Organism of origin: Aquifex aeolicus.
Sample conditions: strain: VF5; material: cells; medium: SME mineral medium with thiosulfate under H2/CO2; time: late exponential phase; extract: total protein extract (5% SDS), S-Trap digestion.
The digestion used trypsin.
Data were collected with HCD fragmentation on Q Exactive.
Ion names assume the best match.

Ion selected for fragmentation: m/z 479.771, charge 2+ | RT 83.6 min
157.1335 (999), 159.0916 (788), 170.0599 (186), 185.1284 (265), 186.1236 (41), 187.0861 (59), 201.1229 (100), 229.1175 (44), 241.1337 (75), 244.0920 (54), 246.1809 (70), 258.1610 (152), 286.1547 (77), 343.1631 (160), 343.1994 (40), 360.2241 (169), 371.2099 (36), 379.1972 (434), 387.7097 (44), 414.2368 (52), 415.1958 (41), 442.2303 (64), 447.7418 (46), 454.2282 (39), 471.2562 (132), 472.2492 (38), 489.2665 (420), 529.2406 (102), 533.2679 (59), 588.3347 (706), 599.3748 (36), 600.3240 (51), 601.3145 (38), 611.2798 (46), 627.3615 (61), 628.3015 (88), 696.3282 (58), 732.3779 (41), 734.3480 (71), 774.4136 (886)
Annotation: [(246.1809, "y2"), (360.2241, "y3"), (489.2665, "y4"), (588.3347, "y5"), (774.4136, "y6"), (387.7097, "y6++"), (185.1284, "b2"), (371.2099, "b3"), (343.1994, "y3-NH3"), (286.1547, "y5-NH3++"), (379.1972, "y6-NH3++"), (696.3282, "b6-NH3"), (157.1335, "a2"), (471.2562, "prec-NH3++"), (201.1229, "internal-VE-CO"), (229.1175, "internal-VE"), (244.0920, "internal-EN"), (343.1631, "internal-VEN"), (415.1958, "internal-WVE"), (442.2303, "internal-VENV"), (529.2406, "internal-WVEN"), (159.0916, "immonium W")]
Possible identities: {"ALWVENVK": "99%"}
Modifications: none | Protein: Porin (aq_1862, O67714) | Taxon: Aquifex aeolicus | Neutral mass: 957.527 Da | Cleavage: one end was not made by the enzyme